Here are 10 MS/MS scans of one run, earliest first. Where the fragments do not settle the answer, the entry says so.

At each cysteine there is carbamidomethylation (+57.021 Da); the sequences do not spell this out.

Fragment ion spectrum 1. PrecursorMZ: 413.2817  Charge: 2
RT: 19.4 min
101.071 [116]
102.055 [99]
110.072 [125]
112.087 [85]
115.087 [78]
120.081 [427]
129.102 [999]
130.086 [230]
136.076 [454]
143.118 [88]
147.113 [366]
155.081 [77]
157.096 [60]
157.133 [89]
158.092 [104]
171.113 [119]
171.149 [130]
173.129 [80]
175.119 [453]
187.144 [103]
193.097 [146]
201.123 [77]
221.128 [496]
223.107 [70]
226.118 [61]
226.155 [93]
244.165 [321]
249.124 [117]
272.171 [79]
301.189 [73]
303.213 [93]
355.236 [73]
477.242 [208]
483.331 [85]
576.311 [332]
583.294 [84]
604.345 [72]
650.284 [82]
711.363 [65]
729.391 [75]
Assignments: y1-H2O at 129.102 | y1 at 147.113 | y2 at 244.165 | y1-NH3 at 130.086 | y2-H2O at 226.155 | b5 at 483.331
Interpretation: KGVVVVPK (uncertain)

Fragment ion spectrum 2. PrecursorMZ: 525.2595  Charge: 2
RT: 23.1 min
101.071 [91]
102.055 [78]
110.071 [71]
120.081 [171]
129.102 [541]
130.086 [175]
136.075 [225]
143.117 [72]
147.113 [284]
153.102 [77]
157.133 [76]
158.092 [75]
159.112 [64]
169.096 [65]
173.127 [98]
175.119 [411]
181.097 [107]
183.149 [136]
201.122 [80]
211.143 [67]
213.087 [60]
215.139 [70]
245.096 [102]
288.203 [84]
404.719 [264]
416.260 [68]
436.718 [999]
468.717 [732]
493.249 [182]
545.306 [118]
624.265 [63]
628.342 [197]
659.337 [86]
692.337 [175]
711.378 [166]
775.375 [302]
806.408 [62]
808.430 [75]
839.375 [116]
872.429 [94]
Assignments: y7-CH4SO^2 at 436.718 | y7^2 at 468.717 | y1 at 175.119 | y6-CH4SO at 775.375 | y5-CH4SO at 628.342 | y5 at 692.337 | a2 at 183.149 | y4 at 545.306 | y6 at 839.375 | y7-CH4SO at 872.429 | imm. Q at 101.071 | y2 at 288.203 | imm. E at 102.055 | y1-NH3 at 158.092 | y3 at 416.260 | b2 at 211.143
Interpretation: LPM[+15.9949]M[+15.9949]EQIR (secure)
Mods: oxidation on M3 and oxidation on M4; Formula: C43H76N12O14S2; Matched intensity: 54%; Cleavages seen: 7 of 7; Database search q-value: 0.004

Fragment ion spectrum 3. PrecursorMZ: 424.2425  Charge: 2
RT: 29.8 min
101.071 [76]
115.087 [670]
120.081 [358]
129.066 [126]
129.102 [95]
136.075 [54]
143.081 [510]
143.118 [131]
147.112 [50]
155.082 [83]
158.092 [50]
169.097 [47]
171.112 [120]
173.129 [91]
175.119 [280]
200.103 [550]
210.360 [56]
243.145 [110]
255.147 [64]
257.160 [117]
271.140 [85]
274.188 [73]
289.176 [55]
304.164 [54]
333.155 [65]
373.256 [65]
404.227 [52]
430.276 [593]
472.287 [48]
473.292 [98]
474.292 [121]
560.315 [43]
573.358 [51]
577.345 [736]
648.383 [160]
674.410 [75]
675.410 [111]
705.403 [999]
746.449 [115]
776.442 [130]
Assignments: y7 at 705.403 | y5 at 577.345 | a2 at 115.087 | y4 at 430.276 | b3 at 200.103 | b2 at 143.081 | imm. F at 120.081 | y1 at 175.119 | y6 at 648.383 | y8 at 776.442 | int(AG) at 129.066 | y2-NH3 at 257.160 | a4 at 243.145 | b4 at 271.140 | int(AG-CO) at 101.071 | y2 at 274.188 | y3 at 373.256 | int(GAFG) at 333.155 | y5^2 at 289.176 | int(FGV) at 304.164 | y1-NH3 at 158.092 | y5-NH3 at 560.315
Interpretation: AAGAFGVVR (secure)
Mods: none; Formula: C38H62N12O10; Matched intensity: 80%; Cleavages seen: 8 of 8; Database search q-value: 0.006

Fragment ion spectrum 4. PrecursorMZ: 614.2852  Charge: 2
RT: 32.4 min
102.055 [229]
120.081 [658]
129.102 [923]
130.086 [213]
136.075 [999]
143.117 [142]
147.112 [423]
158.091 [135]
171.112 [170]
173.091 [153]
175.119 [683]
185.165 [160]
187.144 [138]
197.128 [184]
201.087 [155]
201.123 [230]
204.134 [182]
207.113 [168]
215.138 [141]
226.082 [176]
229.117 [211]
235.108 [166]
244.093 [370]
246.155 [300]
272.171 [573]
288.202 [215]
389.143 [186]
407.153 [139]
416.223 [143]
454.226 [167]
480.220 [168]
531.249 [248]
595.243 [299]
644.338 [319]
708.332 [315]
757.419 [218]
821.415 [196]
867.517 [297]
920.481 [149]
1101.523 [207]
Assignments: imm. Y at 136.075 | y1 at 175.119 | b2 at 244.093 | y6-CH4SO at 644.338 | y6 at 708.332 | y2 at 246.155 | y5 at 595.243 | y5-CH4SO at 531.249 | a1 at 102.055 | y7-CH4SO at 757.419 | y7 at 821.415 | b3-H2O at 389.143 | b2-H2O at 226.082 | y4 at 480.220 | y8-CH4SO at 920.481 | y4-CH4SO at 416.223 | b3 at 407.153 | y1-NH3 at 158.091
Interpretation: ENYLIDSM[+15.9949]AR (probable)
Mods: oxidation on M8; Formula: C51H82N14O19S; Matched intensity: 47%; Cleavages seen: 7 of 9; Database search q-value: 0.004

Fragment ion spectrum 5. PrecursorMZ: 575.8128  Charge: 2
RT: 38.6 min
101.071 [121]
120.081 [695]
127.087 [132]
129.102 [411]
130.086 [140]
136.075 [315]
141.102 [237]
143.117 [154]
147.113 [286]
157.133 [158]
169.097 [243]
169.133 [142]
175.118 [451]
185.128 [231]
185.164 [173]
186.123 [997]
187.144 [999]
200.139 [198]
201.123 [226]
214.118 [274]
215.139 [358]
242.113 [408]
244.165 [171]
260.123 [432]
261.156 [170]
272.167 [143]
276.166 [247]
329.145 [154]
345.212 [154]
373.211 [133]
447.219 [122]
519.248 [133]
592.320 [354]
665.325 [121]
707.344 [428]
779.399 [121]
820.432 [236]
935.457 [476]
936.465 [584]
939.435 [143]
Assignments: -
Interpretation: no confident match

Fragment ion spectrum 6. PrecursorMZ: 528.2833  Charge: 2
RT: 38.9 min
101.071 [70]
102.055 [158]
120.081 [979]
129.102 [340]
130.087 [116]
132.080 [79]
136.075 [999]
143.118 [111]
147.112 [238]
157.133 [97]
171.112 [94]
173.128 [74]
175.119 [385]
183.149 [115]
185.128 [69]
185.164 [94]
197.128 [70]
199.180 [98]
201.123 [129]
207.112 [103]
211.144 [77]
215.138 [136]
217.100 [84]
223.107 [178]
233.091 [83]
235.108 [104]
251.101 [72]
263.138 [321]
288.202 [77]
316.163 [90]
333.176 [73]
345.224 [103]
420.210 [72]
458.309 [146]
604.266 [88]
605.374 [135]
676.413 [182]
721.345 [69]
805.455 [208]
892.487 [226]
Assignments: imm. Y at 136.075 | imm. F at 120.081 | y1 at 175.119 | y8 at 892.487 | y7 at 805.455 | y6 at 676.413 | a2 at 223.107 | imm. E at 102.055 | y4 at 458.309 | y5 at 605.374 | int(AV-CO) at 143.118 | y3 at 345.224 | int(LA-CO) at 157.133 | int(AV) at 171.112 | b2-H2O at 233.091 | b2 at 251.101 | int(LA) at 185.128
Interpretation: YSEAFLAVR (secure)
Mods: none; Formula: C49H74N12O14; Matched intensity: 61%; Cleavages seen: 7 of 8; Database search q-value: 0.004

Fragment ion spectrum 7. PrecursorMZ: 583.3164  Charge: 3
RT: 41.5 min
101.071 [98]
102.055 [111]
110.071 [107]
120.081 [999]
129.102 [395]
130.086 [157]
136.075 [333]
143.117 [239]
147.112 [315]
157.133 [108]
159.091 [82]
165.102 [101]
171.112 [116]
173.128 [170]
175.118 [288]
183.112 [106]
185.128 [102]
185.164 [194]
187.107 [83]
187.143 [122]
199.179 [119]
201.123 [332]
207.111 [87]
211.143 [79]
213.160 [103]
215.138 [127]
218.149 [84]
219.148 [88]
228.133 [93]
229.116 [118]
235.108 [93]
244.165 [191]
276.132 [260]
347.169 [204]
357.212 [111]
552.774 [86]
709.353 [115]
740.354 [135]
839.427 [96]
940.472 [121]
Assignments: y1-H2O at 129.102 | y2-NH3 at 201.123 | y1 at 147.112 | y1-NH3 at 130.086 | b12^2 at 709.353 | imm. E at 102.055 | imm. H at 110.071 | imm. Q at 101.071 | b7 at 839.427 | b9^2 at 552.774 | y2 at 218.149
Interpretation: RDPEVLEHQLEALAK (probable)
Mods: none; Formula: C76H126N22O25; Matched intensity: 28%; Cleavages seen: 5 of 14; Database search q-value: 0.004

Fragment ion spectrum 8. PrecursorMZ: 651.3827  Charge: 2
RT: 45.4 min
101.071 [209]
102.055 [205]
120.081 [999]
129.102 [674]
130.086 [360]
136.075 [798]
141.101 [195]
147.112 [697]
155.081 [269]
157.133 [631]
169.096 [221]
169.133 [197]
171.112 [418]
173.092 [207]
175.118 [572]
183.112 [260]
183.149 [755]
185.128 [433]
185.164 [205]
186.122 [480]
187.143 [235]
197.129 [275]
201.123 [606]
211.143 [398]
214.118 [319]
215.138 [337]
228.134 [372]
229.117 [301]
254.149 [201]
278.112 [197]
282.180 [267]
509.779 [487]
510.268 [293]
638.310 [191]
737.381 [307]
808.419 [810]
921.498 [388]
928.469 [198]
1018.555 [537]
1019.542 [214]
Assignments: y7 at 808.419 | imm. Y at 136.075 | y1 at 147.112 | y1-H2O at 129.102 | y9 at 1018.555 | y9^2 at 509.779 | b2 at 171.112 | y8 at 921.498 | y1-NH3 at 130.086 | y6 at 737.381 | int(PLA) at 282.180 | imm. Q at 101.071 | imm. E at 102.055 | y5 at 638.310
Interpretation: IGLPLAVQYAEK (probable)
Mods: none; Formula: C61H100N14O17; Matched intensity: 40%; Cleavages seen: 7 of 11; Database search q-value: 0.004

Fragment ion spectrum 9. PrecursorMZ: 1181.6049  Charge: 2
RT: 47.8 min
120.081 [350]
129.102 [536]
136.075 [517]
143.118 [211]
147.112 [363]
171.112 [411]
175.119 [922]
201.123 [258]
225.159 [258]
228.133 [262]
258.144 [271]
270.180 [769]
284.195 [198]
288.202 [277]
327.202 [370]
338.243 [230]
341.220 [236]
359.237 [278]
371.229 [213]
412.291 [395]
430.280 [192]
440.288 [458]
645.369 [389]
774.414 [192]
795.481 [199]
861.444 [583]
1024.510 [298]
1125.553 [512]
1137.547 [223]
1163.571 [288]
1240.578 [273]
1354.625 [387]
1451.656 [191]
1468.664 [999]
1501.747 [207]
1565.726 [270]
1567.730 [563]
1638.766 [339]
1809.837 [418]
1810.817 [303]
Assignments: y1 at 175.119 | y2 at 288.202 | b2 at 201.123
Interpretation: TVQNVLDLRQNLEETM[+15.9949]SSLR (uncertain)

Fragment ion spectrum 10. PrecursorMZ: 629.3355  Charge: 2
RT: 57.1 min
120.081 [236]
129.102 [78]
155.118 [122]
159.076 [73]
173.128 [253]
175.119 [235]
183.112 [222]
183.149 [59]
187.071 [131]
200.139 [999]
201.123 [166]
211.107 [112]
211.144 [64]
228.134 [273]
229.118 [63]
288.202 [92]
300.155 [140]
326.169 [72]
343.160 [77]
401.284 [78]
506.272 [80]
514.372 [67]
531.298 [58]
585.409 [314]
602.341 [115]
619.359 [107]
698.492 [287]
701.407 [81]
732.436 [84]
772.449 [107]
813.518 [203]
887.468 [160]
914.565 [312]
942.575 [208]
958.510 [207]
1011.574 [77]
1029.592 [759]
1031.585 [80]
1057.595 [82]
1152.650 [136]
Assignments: y1 at 175.119 | y9 at 958.510 | y8 at 887.468 | b3 at 300.155 | b2 at 187.071 | y5 at 602.341 | y7 at 772.449 | y6 at 701.407 | a2 at 159.076 | y4 at 531.298
Interpretation: DALADAVAWVAR (secure)
Mods: none; Formula: C56H88N16O17; Matched intensity: 18%; Cleavages seen: 8 of 11; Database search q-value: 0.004

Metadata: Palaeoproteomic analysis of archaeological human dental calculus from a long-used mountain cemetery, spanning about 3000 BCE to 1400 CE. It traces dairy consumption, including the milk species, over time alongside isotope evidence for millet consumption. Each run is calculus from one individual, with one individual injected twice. The sample: organism: Homo sapiens; material: dental calculus; extract: EDTA demineralization, FASP tryptic digest. For digestion, trypsin was used. Spectra were acquired on Q Exactive HF.